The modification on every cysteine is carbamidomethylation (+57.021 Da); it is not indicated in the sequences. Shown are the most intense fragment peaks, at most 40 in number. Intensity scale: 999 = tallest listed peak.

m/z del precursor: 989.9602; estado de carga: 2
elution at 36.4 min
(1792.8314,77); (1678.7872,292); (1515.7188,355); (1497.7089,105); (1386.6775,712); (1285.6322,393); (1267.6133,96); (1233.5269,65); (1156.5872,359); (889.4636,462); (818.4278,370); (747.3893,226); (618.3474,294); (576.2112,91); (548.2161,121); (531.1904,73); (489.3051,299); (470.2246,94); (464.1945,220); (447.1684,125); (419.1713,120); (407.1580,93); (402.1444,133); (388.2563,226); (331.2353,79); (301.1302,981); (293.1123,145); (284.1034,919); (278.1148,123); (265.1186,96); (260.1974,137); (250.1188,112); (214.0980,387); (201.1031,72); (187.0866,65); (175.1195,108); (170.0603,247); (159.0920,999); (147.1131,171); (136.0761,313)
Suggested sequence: WNYETEN(-17.03)GIAAEETGALK
P(correct): 70%
Precursor neutral mass: 1977.906 Da
Ions assigned: 147.1131 -> y1 | 260.1974 -> y2 | 331.2353 -> y3 | 388.2563 -> y4 | 489.3051 -> y5 | 618.3474 -> y6 | 747.3893 -> y7 | 818.4278 -> y8 | 889.4636 -> y9 | 1156.5872 -> y12 | 1285.6322 -> y13 | 1386.6775 -> y14 | 1515.7188 -> y15 | 1678.7872 -> y16 | 1792.8314 -> y17 | 301.1302 -> b2 | 464.1945 -> b3 | 1267.6133 -> y13-H2O | 1497.7089 -> y15-H2O | 284.1034 -> b2-NH3 | 447.1684 -> b3-NH3 | 576.2112 -> b4-NH3 | 250.1188 -> int. NY-CO | 265.1186 -> int. YE-CO | 278.1148 -> int. NY | 293.1123 -> int. YE | 407.1580 -> int. NYE | 136.0761 -> imm. Y | 159.0920 -> imm. W

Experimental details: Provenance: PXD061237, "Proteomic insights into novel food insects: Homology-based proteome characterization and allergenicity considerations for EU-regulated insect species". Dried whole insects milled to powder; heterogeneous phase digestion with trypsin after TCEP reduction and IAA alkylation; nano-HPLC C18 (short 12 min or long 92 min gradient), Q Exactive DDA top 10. Experimental condition: material: dried whole insect powder. Digestion protease: trypsin. Run on Q Exactive HF.